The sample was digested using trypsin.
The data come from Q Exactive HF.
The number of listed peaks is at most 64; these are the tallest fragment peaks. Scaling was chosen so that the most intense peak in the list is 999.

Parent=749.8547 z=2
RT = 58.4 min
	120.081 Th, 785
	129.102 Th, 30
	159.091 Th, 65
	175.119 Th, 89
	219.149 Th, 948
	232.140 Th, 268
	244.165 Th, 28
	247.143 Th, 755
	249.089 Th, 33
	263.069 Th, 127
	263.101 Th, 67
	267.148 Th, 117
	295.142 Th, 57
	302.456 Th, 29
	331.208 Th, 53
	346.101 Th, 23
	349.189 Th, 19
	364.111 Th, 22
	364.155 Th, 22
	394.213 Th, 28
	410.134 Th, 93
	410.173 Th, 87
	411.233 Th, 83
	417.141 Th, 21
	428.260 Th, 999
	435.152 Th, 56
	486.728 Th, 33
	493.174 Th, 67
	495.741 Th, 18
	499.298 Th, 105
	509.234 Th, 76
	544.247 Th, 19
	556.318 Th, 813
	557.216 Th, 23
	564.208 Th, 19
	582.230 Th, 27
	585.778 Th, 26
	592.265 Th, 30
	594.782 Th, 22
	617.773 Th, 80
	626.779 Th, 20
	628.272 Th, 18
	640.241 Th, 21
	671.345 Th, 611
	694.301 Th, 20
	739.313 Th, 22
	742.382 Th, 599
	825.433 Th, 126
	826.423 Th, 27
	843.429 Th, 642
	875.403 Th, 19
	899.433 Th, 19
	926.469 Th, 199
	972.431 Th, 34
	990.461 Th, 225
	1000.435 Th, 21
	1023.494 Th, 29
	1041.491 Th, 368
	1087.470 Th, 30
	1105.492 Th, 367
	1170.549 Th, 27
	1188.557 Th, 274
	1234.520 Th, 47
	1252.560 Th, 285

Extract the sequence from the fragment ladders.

The precursor ion at m/z 749.8547 carries charge 2+, so its neutral mass is 1497.695 Da.

y-ion series, C-terminus onward, starting at 19.018 (water plus a proton):
y1 175.119: +156.101 = R
y2 232.140: +57.021 = G
y3 331.208: +99.068 = V
y4 428.260: +97.052 = P
y5 499.298: +71.038 = A
y6 556.318: +57.020 = G
y7 671.345: +115.027 = D
y8 742.382: +71.037 = A
y9 843.429: +101.047 = T
y10 990.461: +147.032 = M(+15.99)
y11 1105.492: +115.031 = D
y12 1252.560: +147.068 = F
MH+ - last y ion: 246.14 = possibly F + V (order not shown)

b series, N-terminal end first, starting from the mass of a proton (1.007):
b2 247.143: +246.136 = possibly F + V (order not shown)
b3 394.213: +147.070 = F
b4 509.234: +115.021 = D

Putting the steps together: <246.136>FDM[Oxidation]TADGAPVGR. This is not a full sequence.

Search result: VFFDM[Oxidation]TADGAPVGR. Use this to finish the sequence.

246.136 = VF (calculated 246.137)
Peptide mass: 1497.692 Da (calculated).

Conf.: very high, 99%
Ion assignments: [(175.12, "y1"), (232.14, "y2"), (331.21, "y3"), (428.26, "y4"), (499.30, "y5"), (556.32, "y6"), (671.35, "y7"), (742.38, "y8"), (843.43, "y9"), (990.46, "y10"), (495.74, "y10++"), (1105.49, "y11"), (1252.56, "y12"), (626.78, "y12++"), (247.14, "b2"), (394.21, "b3"), (509.23, "b4"), (411.23, "y4-NH3"), (926.47, "y10-CH4SO"), (486.73, "y10-H2O++"), (1041.49, "y11-CH4SO"), (1087.47, "y11-H2O"), (544.25, "y11-H2O++"), (1188.56, "y12-CH4SO"), (594.78, "y12-CH4SO++"), (617.77, "y12-H2O++"), (739.31, "b6-H2O"), (219.15, "a2"), (249.09, "M[Oxidation]T internal"), (263.07, "DM[Oxidation] internal"), (263.10, "FD internal"), (267.15, "FF-CO internal"), (295.14, "FF internal"), (410.13, "FDM[Oxidation] internal"), (435.15, "DM[Oxidation]TA internal"), (120.08, "imm F")]